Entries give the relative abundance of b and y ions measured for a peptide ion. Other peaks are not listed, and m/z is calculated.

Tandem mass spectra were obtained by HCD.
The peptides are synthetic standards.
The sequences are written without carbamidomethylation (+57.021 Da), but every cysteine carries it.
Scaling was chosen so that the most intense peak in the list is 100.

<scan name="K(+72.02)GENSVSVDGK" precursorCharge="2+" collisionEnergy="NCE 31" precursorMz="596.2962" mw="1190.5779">
<mzs>147.113 204.134 258.145 319.161 346.185 387.187 387.685 418.230 494.733 501.230 505.262 588.262 604.330 687.331 774.363 805.405 873.431 934.448 988.458 991.469</mzs>
<intensities>60.8 100.0 73.4 60.4 2.3 35.3 2.4 16.7 2.1 4.3 57.3 36.8 16.6 7.8 1.4 35.4 5.3 23.5 5.3 75.6</intensities>
<assignment>"y1" "y2" "b2" "y3" "y7^2" "b3" "b7^2" "y4" "b9^2" "b4" "y5" "b5" "y6" "b6" "b7" "y8" "b8" "y9" "b9" "y10"</assignment>
</scan>

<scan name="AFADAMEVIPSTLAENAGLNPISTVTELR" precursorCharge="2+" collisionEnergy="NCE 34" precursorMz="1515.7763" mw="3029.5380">
<mzs>175.119 219.113 288.203 290.150 405.177 417.246 476.214 518.293 607.254 617.362 718.409 736.297 805.441 835.365 918.525 948.450 1015.578 1129.621 1242.705 1299.727 1370.764 1484.807 1613.849 1684.886 1797.970</mzs>
<intensities>34.1 17.8 33.4 9.1 39.7 12.4 45.3 25.6 22.7 11.4 10.0 68.7 51.3 59.7 6.5 11.5 100.0 58.3 10.6 45.8 20.1 27.4 18.1 19.5 7.9</intensities>
<assignment>"y1" "b2" "y2" "b3" "b4" "y3" "b5" "y4" "b6" "y5" "y6" "b7" "y7" "b8" "y8" "b9" "y9" "y10" "y11" "y12" "y13" "y14" "y15" "y16" "y17"</assignment>
</scan>

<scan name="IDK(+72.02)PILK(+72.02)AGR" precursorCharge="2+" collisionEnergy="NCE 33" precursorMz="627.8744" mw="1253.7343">
<mzs>175.119 229.118 232.140 303.178 308.692 365.235 413.761 429.234 503.294 513.819 526.287 616.378 639.371 729.462 752.455 826.515 1026.631 1141.658</mzs>
<intensities>3.6 4.1 2.5 4.9 0.3 0.1 10.2 13.3 8.7 7.7 0.6 14.5 0.7 9.7 0.4 100.0 6.6 6.8</intensities>
<assignment>"y1" "b2" "y2" "y3" "y5^2" "y6^2" "y7^2" "b3" "y4" "y8^2" "b4" "y5" "b5" "y6" "b6" "y7" "y8" "y9"</assignment>
</scan>

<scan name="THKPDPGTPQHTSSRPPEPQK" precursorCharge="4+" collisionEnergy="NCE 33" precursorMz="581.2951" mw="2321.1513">
<mzs>147.113 226.119 239.114 367.209 372.224 496.923 563.796 579.289 581.964 632.326 652.657 695.355 744.881 872.442 1025.537</mzs>
<intensities>11.8 11.3 100.0 16.4 22.9 19.9 13.8 23.4 40.1 24.5 11.8 31.8 46.3 61.2 18.9</intensities>
<assignment>"y1" "b6^3" "b2" "b3" "y3" "y13^3" "y10^2" "b5" "y16^3" "y11^2" "y18^3" "y19^3" "y13^2" "y16^2" "y9"</assignment>
</scan>

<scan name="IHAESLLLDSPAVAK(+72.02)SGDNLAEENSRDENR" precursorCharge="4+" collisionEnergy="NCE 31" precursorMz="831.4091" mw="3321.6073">
<mzs>175.119 226.119 251.150 289.162 322.187 345.170 382.719 418.204 439.261 445.707 451.230 496.774 538.262 540.290 569.251 574.750 588.817 610.269 624.335 626.327 635.956 651.346 666.811 689.333 723.832 748.688 764.430 777.698 781.346 809.446 809.856 853.372 877.514 890.407 953.430 988.949 992.541 1019.450 1038.483 1074.002 1079.573 1088.068 1122.528 1166.044 1176.626 1219.530 1223.557 1247.663 1280.099 1346.731 1417.769 1436.700 1618.705</mzs>
<intensities>19.9 3.4 11.8 14.2 3.6 4.2 4.2 16.1 6.5 1.3 4.5 1.7 7.0 11.1 1.5 4.6 1.9 3.3 11.8 1.8 5.6 32.8 1.6 0.7 30.8 12.7 24.0 1.3 10.6 3.2 52.8 82.9 17.2 3.2 58.0 100.0 17.5 2.6 25.3 32.9 17.1 2.2 23.5 5.0 1.4 1.1 9.5 9.3 0.8 1.3 3.2 4.1 0.9</intensities>
<assignment>"y1" "b4^2" "b2" "y2" "b3" "y5^2" "b7^2" "y3" "b8^2" "y7^2" "b4" "b9^2" "b5" "b10^2" "y15^3" "y9^2" "b11^2" "y10^2" "b12^2" "b18^3" "y16^3" "b6" "y11^2" "y5" "y12^2" "y20^3" "b7" "y21^3" "y13^2" "b15^2" "y14^2" "y15^2" "b8" "y7" "y16^2" "y17^2" "b9" "y8" "y18^2" "y19^2" "b10" "b21^2" "y20^2" "y21^2" "b11" "y10" "y22^2" "b12" "y23^2" "b13" "b14" "y26^2" "y14"</assignment>
</scan>

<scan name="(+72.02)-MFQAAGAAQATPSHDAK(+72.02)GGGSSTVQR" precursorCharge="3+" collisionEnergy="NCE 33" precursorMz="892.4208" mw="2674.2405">
<mzs>175.119 686.334 729.850 734.379 778.377 791.401 828.900 848.422 864.419 928.448 963.967 999.485 1027.996 1048.538 1063.515 1099.033 1119.575 1163.062 1234.602 1236.597 1555.746 1656.794 1727.831</mzs>
<intensities>36.2 24.0 10.2 9.6 100.0 17.8 31.0 75.4 26.0 16.5 48.1 20.0 79.8 32.4 95.0 75.9 30.7 12.8 30.7 13.1 74.5 14.8 14.9</intensities>
<assignment>"y1" "y13^2" "y14^2" "y7" "y15^2" "y8" "y16^2" "y9" "y17^2" "y18^2" "y19^2" "y20^2" "y21^2" "y10" "y22^2" "y23^2" "y11" "y24^2" "y12" "y25^2" "y15" "y16" "y17"</assignment>
</scan>

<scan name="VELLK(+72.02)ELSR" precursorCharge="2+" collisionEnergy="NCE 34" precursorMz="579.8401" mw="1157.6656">
<mzs>175.119 229.118 262.151 342.202 352.701 375.235 409.243 455.286 465.785 504.278 704.394 817.478 930.562 1059.604</mzs>
<intensities>10.6 86.0 15.3 25.0 6.7 15.9 8.9 1.3 3.6 43.3 93.0 74.2 100.0 24.8</intensities>
<assignment>"y1" "b2" "y2" "b3" "y5^2" "y3" "y6^2" "b4" "y7^2" "y4" "y5" "y6" "y7" "y8"</assignment>
</scan>

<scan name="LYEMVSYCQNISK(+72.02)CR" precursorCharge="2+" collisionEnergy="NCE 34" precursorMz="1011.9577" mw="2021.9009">
<mzs>175.119 277.155 406.197 537.238</mzs>
<intensities>27.3 100.0 95.6 14.7</intensities>
<assignment>"y1" "b2" "b3" "b4"</assignment>
</scan>

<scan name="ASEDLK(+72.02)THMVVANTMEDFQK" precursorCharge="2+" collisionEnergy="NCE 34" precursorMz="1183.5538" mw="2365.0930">
<mzs>147.113 275.171 403.146 422.240 516.230 537.267 666.309 797.350 954.453 1012.440 1083.478 1085.493 1182.546 1184.562 1281.614 1283.630 1354.667 1650.761</mzs>
<intensities>22.3 35.4 38.4 35.8 26.7 44.0 37.7 15.3 37.8 16.7 20.7 56.9 45.6 100.0 22.7 31.8 24.0 18.2</intensities>
<assignment>"y1" "y2" "b4" "y3" "b5" "y4" "y5" "y6" "b8" "y8" "y9" "b9" "y10" "b10" "y11" "b11" "b12" "y14"</assignment>
</scan>

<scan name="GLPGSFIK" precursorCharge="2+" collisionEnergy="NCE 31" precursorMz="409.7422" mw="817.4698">
<mzs>147.113 171.113 247.652 260.197 268.166 276.163 325.187 381.231 407.265 412.219 494.297 551.319 559.287 672.372</mzs>
<intensities>88.2 1.9 0.1 19.6 0.3 3.7 5.7 0.3 11.8 3.1 12.2 24.8 100.0 7.6</intensities>
<assignment>"y1" "b2" "y4^2" "y2" "b3" "y5^2" "b4" "y7^2" "y3" "b5" "y4" "y5" "b6" "b7"</assignment>
</scan>

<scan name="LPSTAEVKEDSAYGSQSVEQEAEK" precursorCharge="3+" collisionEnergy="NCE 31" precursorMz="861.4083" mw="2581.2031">
<mzs>147.113 211.144 276.155 298.176 347.193 399.224 460.222 476.235 524.251 599.304 604.294 733.336 768.365 832.394 832.405 919.437 992.461 1047.495 1118.516 1134.527 1191.549 1228.606 1354.612 1448.690 1512.681</mzs>
<intensities>60.8 20.8 50.3 14.0 44.0 22.5 3.6 44.6 8.9 1.0 9.0 100.0 7.8 65.1 65.1 81.8 1.7 17.7 5.4 17.2 56.2 3.9 25.7 2.1 1.1</intensities>
<assignment>"y1" "b2" "y2" "b3" "y3" "b4" "y8^2" "y4" "y9^2" "b6" "y5" "y6" "b15^2" "b16^2" "y7" "y8" "y18^2" "y9" "b21^2" "y10" "y11" "b12" "y12" "b14" "y14"</assignment>
</scan>

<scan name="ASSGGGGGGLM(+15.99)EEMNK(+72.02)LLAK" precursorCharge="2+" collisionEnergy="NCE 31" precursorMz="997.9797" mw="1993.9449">
<mzs>147.113 159.076 218.150 303.130 331.234 360.151 417.173 444.318 474.194 531.216 588.237 644.434 647.823 701.321 704.365 758.477 761.386 776.324 789.897 846.918 848.357 875.429 889.518 918.945 977.399 1018.560 1106.442 1147.603 1237.482 1294.638 1351.525 1407.722 1464.744 1521.765 1551.641 1578.787 1635.808 1664.725 1692.829 1749.851 1848.847</mzs>
<intensities>72.0 12.9 100.0 8.1 89.9 6.9 5.2 52.1 6.3 5.2 7.7 29.0 5.6 16.0 4.0 28.6 6.1 6.1 3.1 1.3 7.7 6.9 34.4 8.9 2.2 46.1 11.7 48.9 0.4 28.3 2.3 4.5 12.3 6.5 7.6 3.4 1.7 4.1 1.0 5.7 0.9</intensities>
<assignment>"y1" "b2" "y2" "b4" "y3" "b5" "b6" "y4" "b7" "b8" "b9" "y5" "y10^2" "b10" "y11^2" "y6" "y13^2" "b16^2" "y14^2" "y16^2" "b11" "y17^2" "y7" "y18^2" "b12" "y8" "b13" "y9" "b14" "y10" "b15" "y11" "y12" "y13" "b16" "y14" "y15" "b17" "y16" "y17" "b19"</assignment>
</scan>